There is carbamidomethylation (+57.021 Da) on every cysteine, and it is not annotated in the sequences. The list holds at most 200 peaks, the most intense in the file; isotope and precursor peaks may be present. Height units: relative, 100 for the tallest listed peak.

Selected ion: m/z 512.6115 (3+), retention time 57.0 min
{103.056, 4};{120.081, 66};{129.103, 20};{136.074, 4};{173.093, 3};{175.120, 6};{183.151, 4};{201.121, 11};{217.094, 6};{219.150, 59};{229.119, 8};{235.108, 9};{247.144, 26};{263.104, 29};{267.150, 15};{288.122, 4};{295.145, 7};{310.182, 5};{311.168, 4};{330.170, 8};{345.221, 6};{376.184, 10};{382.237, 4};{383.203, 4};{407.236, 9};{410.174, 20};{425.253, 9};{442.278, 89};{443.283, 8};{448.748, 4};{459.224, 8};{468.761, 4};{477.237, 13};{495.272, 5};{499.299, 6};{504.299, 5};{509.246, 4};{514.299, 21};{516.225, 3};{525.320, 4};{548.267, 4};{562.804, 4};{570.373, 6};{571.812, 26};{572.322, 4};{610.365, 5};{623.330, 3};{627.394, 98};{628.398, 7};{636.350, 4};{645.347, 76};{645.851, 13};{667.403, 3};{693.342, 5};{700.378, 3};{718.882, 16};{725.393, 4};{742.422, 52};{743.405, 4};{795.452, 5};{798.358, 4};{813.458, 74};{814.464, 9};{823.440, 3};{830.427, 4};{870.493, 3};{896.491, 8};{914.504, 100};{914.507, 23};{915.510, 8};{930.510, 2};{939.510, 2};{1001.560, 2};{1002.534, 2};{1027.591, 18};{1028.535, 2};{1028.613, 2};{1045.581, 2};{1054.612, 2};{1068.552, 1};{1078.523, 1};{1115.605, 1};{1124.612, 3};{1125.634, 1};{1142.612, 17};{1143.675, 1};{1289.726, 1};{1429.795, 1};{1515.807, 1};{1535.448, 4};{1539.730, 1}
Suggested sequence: VFFDITADGKPLGR [confident, 99%]
Calculated monoisotopic mass: 1534.8144 Da | Share of listed intensity explained: 82% | Bond coverage: 12 of 13 | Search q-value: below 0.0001 | Order taken from the database: L12-G13
Identified fragments:
y1: 175.120
y3: 345.221
y4: 442.278
y5: 570.373
y6: 627.394
y7: 742.422
y8: 813.458
y8²⁺: 407.236
y9: 914.504
y10: 1027.591
y10²⁺: 514.299
y11: 1142.612
y11²⁺: 571.812
y12²⁺: 645.347
y13²⁺: 718.882
b2: 247.144
b4: 509.246
y4-NH3: 425.253
y6-NH3: 610.365
y7-NH3: 725.393
y8-H2O: 795.452
y9-H2O: 896.491
y9-H2O²⁺: 448.748
y11-H2O: 1124.612
y11-H2O²⁺: 562.804
a2: 219.150
int TA: 173.093
int DI: 229.119
int FD-CO: 235.108
int FD: 263.104
int FF-CO: 267.150
int FF: 295.145
int FDI: 376.184
int FFD: 410.174
int FDIT: 477.237
immonium F: 120.081
y4 iso1: 443.283
y6 iso1: 628.398
y12²⁺ iso1: 645.851
y8 iso1: 814.464
y9 iso1: 915.510

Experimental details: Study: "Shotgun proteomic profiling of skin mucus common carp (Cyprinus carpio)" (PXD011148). The sample was obtained from Cyprinus carpio. Sample conditions: material: skin mucus; treatment: Ichthyophthirius multifiliis exposure by cohabitation; time: 1 day post-exposure; group: exposed 1 day. The protein sample was treated with trypsin for digestion. The instrument in this experiment was TripleTOF 5600.